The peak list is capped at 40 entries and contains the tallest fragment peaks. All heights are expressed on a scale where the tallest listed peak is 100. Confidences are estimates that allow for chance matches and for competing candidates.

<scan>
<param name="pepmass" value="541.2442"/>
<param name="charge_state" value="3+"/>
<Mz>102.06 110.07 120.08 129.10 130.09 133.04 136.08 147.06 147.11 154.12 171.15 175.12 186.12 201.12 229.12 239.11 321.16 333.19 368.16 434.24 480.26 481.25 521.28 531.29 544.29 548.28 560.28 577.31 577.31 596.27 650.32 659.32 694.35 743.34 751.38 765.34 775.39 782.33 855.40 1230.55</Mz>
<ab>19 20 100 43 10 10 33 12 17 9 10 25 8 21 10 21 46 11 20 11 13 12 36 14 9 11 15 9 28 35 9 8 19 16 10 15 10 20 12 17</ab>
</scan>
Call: THEIDFNDESIC[+71.0371]K
Conf.: high, 90%
Modifications: propionamide on C12
Bond coverage: 10 of 12
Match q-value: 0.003
Neutral mass: 1620.711 Da
Identified fragments:
* 102.06 = imm. E
* 110.07 = imm. H
* 120.08 = imm. F
* 129.10 = y1-H2O
* 130.09 = y1-NH3
* 147.11 = y1
* 201.12 = int(SI)
* 229.12 = int(ID)
* 239.11 = b2
* 321.16 = y2
* 368.16 = b3
* 434.24 = y3
* 521.28 = y4
* 596.27 = b5
* 650.32 = y5
* 743.34 = b6
* 765.34 = y6

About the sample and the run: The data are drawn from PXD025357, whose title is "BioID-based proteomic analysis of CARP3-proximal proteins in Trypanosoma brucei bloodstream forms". Derived from Trypanosoma brucei. Proteins were proteolysed with trypsin. The instrument used was Q Exactive. The software merged each recognised isotope cluster into one peak at charge 1.